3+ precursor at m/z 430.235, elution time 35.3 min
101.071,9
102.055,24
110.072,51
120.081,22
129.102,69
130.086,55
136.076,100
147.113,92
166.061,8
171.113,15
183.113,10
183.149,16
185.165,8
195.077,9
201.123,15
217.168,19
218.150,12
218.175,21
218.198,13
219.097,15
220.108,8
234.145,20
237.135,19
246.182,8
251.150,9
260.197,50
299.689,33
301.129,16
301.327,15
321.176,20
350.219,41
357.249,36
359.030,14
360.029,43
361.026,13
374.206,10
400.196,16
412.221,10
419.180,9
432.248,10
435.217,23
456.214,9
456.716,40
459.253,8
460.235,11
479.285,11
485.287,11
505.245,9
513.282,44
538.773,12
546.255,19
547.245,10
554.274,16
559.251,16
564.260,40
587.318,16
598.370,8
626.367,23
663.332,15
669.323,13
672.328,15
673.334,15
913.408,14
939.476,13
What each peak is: 102.055 = E immonium; 110.072 = H immonium; 129.102 = y1-H2O; 130.086 = y1-NH3; 136.076 = Y immonium; 147.113 = y1; 185.165 = a2; 234.145 = y2; 237.135 = internal-VH; 301.129 = internal-HY; 321.176 = y3; 350.219 = b3; 400.196 = internal-VHY; 435.217 = y4; 485.287 = a4; 513.282 = b4; 538.773 = y9(2+); 546.255 = y5-H2O; 564.260 = y5; 598.370 = a5; 626.367 = b5; 663.332 = y6; 939.476 = y8
Likeliest peptide: IVHYLVENSSK - almost certain, 99%
Formula: C58H93N15O18
Explained intensity: 53%
Bond coverage: 9 of 10
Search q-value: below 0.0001
Precursor neutral mass: 1287.683 Da

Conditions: Sample organism: Mus musculus. The peptides result from digestion with trypsin. Which instrument and fragmentation? Q Exactive HF and HCD.